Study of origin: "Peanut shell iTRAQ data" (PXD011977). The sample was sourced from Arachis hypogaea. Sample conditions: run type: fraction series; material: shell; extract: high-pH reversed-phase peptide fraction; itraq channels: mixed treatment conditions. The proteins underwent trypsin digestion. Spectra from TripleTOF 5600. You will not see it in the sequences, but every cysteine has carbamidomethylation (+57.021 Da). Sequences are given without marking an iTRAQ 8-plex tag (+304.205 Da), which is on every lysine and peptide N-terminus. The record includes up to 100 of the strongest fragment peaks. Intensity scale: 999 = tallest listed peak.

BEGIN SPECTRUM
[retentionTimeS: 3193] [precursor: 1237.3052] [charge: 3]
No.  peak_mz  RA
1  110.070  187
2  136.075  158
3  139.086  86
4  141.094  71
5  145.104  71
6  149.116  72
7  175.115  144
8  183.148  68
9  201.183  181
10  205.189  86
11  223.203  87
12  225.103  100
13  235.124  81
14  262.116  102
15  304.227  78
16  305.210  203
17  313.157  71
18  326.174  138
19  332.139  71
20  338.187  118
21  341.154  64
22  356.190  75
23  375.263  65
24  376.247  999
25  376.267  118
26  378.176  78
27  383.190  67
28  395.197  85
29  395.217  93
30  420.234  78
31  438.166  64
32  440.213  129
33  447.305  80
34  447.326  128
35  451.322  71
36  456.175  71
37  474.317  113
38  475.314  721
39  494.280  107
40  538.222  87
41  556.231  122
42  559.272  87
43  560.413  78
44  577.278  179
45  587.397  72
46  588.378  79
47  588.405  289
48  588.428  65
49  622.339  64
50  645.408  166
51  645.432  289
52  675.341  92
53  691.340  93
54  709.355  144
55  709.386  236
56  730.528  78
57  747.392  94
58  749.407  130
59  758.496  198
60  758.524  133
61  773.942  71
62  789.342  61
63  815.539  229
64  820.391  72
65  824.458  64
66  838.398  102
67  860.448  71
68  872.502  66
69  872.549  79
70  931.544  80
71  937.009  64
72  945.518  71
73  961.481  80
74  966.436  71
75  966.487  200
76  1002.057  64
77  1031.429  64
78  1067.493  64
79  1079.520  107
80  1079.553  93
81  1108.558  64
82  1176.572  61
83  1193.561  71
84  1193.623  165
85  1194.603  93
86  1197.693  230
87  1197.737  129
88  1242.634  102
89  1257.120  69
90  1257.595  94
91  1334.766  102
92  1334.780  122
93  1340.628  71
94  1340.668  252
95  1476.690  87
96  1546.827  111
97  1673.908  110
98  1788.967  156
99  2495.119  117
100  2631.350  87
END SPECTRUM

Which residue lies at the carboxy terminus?
Arginine (R)

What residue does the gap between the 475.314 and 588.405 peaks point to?
The residue matching the gap of 113.091 is leucine or isoleucine (L/I), residue mass 113.084.

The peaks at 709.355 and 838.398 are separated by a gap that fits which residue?
The match is glutamate (E): gap 129.043, residue mass 129.043.

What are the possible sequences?
* AVLGIGGPLDHPDQNTLFGYFNIQESQVGYR [99%]

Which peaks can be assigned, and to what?
immonium H: 110.07
immonium Y: 136.08
internal-PLD: 326.17
y2: 338.19
b1: 376.25
y3-NH3: 378.18
y3: 395.20
a2: 447.33
b2: 475.31
y4: 494.28
a3: 560.41
b3: 588.41
y5: 622.34
b4: 645.43
y6-H2O: 691.34
y6: 709.36
b5: 758.50
b13 2+: 773.94
b6: 815.54
y7-H2O: 820.39
y7: 838.40
b7: 872.55
b16-NH3 2+: 937.01
b16 2+: 945.52
y16 2+: 961.48
b17 2+: 1002.06
y9: 1079.55
y10-NH3: 1176.57
b10: 1197.69
y21 2+: 1257.12
b11: 1334.78
y11: 1340.67
y26 2+: 1476.69
b13: 1546.83
b15: 1788.97
b22: 2631.35

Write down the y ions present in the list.
y2, y3, y4, y5, y6, y7, y9, y11, y16, y21 and y26.